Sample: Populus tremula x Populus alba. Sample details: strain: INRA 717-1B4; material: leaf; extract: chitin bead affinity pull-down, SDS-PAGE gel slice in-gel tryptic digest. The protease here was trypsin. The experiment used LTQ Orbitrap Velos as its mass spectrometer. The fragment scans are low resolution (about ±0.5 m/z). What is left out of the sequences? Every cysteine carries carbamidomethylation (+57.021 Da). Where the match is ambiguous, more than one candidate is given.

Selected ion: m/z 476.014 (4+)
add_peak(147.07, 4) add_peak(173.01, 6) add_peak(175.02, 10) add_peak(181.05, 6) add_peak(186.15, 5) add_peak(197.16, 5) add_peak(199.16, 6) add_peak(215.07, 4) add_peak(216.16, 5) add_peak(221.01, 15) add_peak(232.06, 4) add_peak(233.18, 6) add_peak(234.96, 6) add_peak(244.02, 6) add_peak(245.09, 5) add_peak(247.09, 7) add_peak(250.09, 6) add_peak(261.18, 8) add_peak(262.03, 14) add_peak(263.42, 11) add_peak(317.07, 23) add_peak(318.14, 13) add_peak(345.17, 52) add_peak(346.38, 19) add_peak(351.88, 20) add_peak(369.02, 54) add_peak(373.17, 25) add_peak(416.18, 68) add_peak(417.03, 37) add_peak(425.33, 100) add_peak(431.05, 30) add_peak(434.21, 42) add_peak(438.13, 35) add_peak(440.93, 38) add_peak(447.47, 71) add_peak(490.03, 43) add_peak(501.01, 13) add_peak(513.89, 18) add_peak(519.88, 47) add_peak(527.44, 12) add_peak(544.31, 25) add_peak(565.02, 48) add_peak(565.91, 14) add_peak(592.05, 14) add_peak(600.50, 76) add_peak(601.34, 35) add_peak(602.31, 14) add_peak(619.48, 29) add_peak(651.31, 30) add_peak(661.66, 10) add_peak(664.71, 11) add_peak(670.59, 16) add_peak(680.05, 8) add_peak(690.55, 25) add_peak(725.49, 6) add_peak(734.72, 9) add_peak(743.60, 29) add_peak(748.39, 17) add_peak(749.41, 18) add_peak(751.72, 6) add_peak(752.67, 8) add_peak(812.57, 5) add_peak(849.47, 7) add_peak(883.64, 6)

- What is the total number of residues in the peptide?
  The peptide is 19 residues long.

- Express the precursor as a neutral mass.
  M = (m/z − 1.00728) × 4 = 1900.027 Da.

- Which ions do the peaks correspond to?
  - b12++, 600.50
- y4, 416.18
- y3, 345.17
- b11++, 565.02
- b16+++, 519.88
- b13++, 651.31
- b15++, 743.60
- y5, 544.31
- b14-H2O++, 670.59
- y11++ or b9++, 501.01
- y1, 175.02
- y16++, 751.72

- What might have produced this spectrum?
  RKDPGTVFVAGATGQAGIR (99%)

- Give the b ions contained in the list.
  b11, b12, b13, b15 and b16.